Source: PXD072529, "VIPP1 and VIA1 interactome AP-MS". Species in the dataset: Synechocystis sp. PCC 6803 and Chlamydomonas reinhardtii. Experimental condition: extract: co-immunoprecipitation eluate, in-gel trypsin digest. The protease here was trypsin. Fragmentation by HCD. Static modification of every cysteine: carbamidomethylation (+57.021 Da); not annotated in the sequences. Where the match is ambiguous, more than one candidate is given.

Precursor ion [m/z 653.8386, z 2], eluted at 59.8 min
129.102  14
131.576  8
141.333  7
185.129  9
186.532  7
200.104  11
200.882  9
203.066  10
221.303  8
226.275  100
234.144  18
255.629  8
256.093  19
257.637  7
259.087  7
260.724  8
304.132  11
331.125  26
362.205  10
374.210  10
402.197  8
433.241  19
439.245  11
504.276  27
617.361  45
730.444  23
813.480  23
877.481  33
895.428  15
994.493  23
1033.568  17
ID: DSAGVM(+15.99)ILAAQSK
Estimated confidence: almost certain
PTMs: oxidation on M6
Chemical formula: C54H95N15O20S
Monoisotopic mass: 1305.6599 Da
Intensity explained: 61%
Cleavages seen: 10 of 12
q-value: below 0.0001
Protein's organism: Chlamydomonas reinhardtii
Order not fixed by the main ion series: D1-S2, S12-K13
Assignments:
129.102	y1-H2O
185.129	internal-LA
200.104	internal-AQ
203.066	b2
234.144	y2
256.093	b3-H2O
304.132	internal-GVM(+15.99)
331.125	b4
362.205	y3
374.210	internal-M(+15.99)IL
433.241	y4
439.245	y8^2
504.276	y5
617.361	y6
730.444	y7
813.480	y8-CH4SO
877.481	y8
1033.568	y10